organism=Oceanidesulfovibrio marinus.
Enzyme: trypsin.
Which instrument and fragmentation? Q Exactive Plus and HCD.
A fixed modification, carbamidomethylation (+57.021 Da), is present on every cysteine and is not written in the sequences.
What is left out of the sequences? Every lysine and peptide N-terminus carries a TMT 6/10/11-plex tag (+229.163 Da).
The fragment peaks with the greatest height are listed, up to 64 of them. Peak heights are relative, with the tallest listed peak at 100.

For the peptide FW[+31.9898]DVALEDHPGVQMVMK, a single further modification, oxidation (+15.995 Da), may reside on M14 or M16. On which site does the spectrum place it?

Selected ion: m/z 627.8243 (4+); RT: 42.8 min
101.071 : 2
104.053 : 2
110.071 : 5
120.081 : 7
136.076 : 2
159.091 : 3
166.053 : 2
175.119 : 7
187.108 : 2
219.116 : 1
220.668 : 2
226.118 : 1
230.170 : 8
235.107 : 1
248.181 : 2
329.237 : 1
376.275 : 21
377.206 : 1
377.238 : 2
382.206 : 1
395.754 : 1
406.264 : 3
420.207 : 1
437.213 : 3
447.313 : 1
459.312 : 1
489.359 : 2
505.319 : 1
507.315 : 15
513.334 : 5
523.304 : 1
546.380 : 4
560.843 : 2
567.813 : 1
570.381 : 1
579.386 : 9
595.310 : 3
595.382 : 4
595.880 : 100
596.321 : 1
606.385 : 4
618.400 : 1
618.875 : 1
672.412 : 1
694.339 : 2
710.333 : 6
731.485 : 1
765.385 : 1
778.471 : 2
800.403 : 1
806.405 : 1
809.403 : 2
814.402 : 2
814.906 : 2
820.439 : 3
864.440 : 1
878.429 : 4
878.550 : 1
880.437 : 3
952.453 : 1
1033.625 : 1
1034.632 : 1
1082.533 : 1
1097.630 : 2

The modification is on M14: FW[+31.9898]DVALEDHPGVQM[+15.9949]VMK. It is M14, and not M16, that fits y2 at 507.315 and y3 at 606.385.

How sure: fairly confident
What each peak is: {"y1": 376.275, "y2": 507.315, "y3": 606.385, "y8++": 567.813, "b1": 377.238, "b2": 595.310, "b3": 710.333, "b4": 809.403, "b5": 880.437, "b12++": 814.402, "b13++": 878.429, "y12-NH3++": 806.405, "int. PGVQ": 382.206, "Q immonium": 101.071, "M immonium": 104.053, "H immonium": 110.071, "F immonium": 120.081, "W immonium": 159.091, "cleaved tag": 230.170, "b12++ isotope": 814.906}